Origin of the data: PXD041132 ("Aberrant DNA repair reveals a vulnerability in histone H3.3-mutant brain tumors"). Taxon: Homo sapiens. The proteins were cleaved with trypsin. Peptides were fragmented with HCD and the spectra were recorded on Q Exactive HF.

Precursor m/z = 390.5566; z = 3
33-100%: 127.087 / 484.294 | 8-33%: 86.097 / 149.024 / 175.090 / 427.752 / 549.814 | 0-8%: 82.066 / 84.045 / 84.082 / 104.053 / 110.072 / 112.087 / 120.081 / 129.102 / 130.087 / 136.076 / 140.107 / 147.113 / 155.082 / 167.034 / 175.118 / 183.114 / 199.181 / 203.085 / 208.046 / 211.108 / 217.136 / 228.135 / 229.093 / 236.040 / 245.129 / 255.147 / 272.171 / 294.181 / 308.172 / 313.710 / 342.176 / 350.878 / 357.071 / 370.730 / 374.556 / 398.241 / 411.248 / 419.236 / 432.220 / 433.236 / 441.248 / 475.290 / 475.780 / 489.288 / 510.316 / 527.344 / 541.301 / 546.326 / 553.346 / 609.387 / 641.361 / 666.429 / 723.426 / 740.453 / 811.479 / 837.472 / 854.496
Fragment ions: 175.118 [y1 +R], 272.171 [y2 +P], 527.344 [y4 +VR], 313.710 [y5^2 +V], 740.453 [y6 +N], 370.730 [y6^2], 854.496 [y7 +N], 427.752 [y7^2], 484.294 [y8^2 +L], 549.814 [y9^2 +M], 203.085 [b2 +AM], 255.147 [y2-17], 411.248 [y3-17], 510.316 [y4-17], 609.387 [y5-17], 723.426 [y6-17], 837.472 [y7-17], 419.236 [y7-17^2], 475.780 [y8-17^2], 541.301 [y9-17^2], 175.090 [a2], 228.135 [int(LN)], 229.093 [int(NN)], 342.176 [int(LNN)], 441.248 [int(LNNV)], 86.097 [Imm-L/I], 104.053 [Imm-M], 112.087 [Imm-R-17]
Best hit: AMLNNVVRPR
ID confidence: almost certain
PTMs: none
Chemical formula: C49H88N18O13S
Monoisotopic mass: 1168.6499 Da
Error: -1.6 ppm
Explained intensity: 61%
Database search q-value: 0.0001
Protein: Protein HTATIP2 (HTATIP2, Q9BUP3)
Residues: 209-218
Protein's organism: Homo sapiens